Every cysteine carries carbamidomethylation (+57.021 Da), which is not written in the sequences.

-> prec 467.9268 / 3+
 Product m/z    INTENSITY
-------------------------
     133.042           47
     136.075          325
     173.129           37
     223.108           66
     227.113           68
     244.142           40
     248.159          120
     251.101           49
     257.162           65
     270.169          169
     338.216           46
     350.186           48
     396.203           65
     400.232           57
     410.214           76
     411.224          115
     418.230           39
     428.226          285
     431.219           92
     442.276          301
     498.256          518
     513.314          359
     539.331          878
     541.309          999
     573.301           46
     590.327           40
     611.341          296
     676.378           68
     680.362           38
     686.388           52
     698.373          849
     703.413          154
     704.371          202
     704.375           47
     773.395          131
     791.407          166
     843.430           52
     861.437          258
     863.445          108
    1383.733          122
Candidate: LKYQGLCPPVAR
How sure: highly likely, 90%
PTMs: only the fixed ones
Chemical formula: C63H104N18O16S
Monoisotopic mass: 1400.7598 Da
Bond coverage: 4 of 11
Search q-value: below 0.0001
Measured neutral mass: 1400.759 Da
Order not fixed by the main ion series: L1-G5, P9-R12
Labelled peaks: 133.042 = Imm-C(cam), 136.075 = Imm-Y, 270.169 = y5^2, 350.186 = y6^2, 442.276 = y4, 539.331 = y5, 573.301 = b5-NH3, 590.327 = b5, 686.388 = b6-NH3, 703.413 = b6, 863.445 = b7

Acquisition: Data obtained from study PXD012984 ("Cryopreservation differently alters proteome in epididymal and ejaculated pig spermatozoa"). Sample from Sus scrofa domesticus. Sample details: material: spermatozoa. The protease here was trypsin. Source instrument: TripleTOF 5600.